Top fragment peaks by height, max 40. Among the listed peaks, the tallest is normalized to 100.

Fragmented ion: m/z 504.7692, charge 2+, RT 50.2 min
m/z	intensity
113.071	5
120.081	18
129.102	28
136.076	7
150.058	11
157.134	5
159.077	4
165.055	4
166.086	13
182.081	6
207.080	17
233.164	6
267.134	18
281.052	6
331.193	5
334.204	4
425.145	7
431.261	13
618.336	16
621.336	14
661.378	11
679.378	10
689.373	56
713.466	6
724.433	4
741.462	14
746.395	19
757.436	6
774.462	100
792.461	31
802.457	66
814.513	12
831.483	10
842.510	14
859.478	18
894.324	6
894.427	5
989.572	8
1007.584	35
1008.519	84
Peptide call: RKFGEAIGM
Confidence in the match: high
Modifications: none; Matched intensity: 45%; Bond coverage: 4 of 8; Protein: General transcription factor II-I (GTF2I, P78347); Position in protein: 878-886; Order not fixed by the main ion series: R1-E5
Annotation: 120.081 F immonium, 150.058 y1, 207.080 y2, 618.336 b5, 661.378 a6, 689.373 b6, 774.462 a7, 802.457 b7, 831.483 a8, 859.478 b8
Probably mixed in: SKLKNGLTF [z=2] - 166.086 y1, 267.134 y2, 679.378 y6, 741.462 b7, 792.461 y7, 842.510 b8

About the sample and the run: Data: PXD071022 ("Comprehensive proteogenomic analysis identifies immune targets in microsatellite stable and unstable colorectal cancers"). The specimen is from Homo sapiens. Experimental condition: material: primary tumor tissue (colon); clinical group: colorectal adenocarcinoma; extract: HLA class I peptides (W6/32 immunoprecipitation). Digestion protocol: none (no protease). The instrument in this experiment was Orbitrap Ascend.